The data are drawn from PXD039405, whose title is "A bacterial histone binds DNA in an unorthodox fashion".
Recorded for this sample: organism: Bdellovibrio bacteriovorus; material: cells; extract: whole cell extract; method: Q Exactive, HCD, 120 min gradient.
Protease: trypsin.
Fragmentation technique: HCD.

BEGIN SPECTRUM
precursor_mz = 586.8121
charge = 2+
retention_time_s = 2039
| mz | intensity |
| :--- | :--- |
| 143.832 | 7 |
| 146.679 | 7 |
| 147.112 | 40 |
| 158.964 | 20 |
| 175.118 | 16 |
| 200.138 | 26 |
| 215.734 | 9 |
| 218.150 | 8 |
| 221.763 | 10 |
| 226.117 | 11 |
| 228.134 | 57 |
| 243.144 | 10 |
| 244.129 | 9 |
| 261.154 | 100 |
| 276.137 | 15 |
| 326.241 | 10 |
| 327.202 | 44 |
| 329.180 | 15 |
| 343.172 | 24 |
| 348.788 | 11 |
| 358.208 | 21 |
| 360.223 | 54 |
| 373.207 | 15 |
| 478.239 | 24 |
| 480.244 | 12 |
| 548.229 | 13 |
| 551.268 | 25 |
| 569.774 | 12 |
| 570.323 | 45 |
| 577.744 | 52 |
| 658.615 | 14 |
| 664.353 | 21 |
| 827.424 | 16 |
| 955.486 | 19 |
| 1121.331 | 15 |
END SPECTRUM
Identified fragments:
- y1, 147.11
- y2-H2O, 200.14
- y2, 218.15
- b5^2, 276.14
- y3-NH3, 329.18
- b3, 343.17
- b8^2, 478.24
- b5, 551.27
- b6, 664.35
- b7, 827.42
- b8, 955.49
Match: RADHALYQAK (confidence 99%)
Mods: none | Formula: C51H81N17O15 | Mass error: -0.1 ppm | Intensity explained: 29% | Bond coverage: 6 of 9 | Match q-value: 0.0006 | Source protein: diguanylate cyclase (pleD, Q6MQU2) | Location: 302-311 | Protein's organism: Bdellovibrio bacteriovorus